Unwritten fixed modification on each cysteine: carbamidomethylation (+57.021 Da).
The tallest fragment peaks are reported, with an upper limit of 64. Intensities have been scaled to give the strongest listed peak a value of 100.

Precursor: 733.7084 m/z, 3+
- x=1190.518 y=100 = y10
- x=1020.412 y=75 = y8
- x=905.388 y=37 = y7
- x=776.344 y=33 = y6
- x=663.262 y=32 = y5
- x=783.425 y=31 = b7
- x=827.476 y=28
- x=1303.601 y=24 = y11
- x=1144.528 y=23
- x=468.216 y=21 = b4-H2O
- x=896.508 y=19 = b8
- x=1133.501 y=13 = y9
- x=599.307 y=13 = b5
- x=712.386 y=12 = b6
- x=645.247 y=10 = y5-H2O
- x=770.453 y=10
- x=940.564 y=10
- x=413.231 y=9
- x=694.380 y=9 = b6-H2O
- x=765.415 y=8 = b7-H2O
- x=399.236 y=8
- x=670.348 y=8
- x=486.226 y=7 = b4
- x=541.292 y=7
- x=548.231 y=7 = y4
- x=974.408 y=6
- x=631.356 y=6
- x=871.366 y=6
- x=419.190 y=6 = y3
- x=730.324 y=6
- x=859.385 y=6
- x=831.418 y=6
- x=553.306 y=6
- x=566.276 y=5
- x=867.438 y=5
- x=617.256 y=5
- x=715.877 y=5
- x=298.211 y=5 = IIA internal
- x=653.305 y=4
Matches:
- ELQDIIAILGLDELS(+27.99)EEDR (confidence 0.90)
PTMs: formylation on S15 | Elemental formula: C94H155N23O37 | Precursor mass error: +3.6 ppm | Share of listed intensity explained: 73% | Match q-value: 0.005 | Species: Arabidopsis thaliana | Observed mass: 2198.103 Da

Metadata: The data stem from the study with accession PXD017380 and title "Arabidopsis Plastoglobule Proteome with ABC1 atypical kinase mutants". Sample source (organism): Arabidopsis thaliana. Sample details: strain: Col-0; time: 2.5 weeks growth; medium: soil, 16 hour photoperiod. Digestion protease: trypsin. Instrument: Q Exactive.